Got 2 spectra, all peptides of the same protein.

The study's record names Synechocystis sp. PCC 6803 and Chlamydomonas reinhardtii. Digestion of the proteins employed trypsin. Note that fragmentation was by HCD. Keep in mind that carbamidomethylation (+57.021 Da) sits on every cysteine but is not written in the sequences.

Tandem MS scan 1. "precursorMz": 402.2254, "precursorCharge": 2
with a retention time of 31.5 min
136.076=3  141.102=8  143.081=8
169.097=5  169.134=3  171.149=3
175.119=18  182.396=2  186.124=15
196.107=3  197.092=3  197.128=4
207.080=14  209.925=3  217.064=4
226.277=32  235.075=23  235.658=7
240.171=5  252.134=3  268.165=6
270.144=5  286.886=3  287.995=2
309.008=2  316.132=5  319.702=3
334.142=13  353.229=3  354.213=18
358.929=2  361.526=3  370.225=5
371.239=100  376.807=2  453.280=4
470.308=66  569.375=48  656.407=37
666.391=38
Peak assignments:
175.119: y1+ +R
371.239: y3+ +PV
470.308: y4+ +V
235.658: y4++
569.375: y5+ +V
656.407: y6+ +S
235.075: b2+ +M[Oxidation]S
334.142: b3+ +V
353.229: y3-H2O+
354.213: y3-NH3+
453.280: y4-NH3+
319.702: y6-H2O++
217.064: b2-H2O+
270.144: b3-CH4SO+
316.132: b3-H2O+
207.080: a2+
370.225: prec-CH4SO++
169.134: internal VP-CO
197.128: internal VP
Ranked matches:
- M[Oxidation]SVVPVR	99%

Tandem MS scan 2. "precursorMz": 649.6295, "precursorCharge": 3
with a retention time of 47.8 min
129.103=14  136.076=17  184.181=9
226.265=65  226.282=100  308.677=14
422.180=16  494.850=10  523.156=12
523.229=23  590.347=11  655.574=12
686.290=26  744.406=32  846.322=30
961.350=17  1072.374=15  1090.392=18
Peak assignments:
422.180: y3+ +CSR
523.229: y4+ +T
686.290: y5+ +Y
846.322: y6+ +C
961.350: y7+ +D
1090.392: y8+ +E
308.677: b5++
744.406: b7+ +AG
1072.374: y8-H2O+
136.076: imm Y
Ranked matches:
- KVLQM[Oxidation]AGIEDCYTCSR	99%

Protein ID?
Small ribosomal subunit protein uS5 (CHLRE_01g039250v5, A0A2K3E794, Chlamydomonas reinhardtii).

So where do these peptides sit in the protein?
MSVVPVR (158-164), KVLQMAGIEDCYTCSR (210-225).

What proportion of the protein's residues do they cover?
23 of 286 residues; coverage 8%.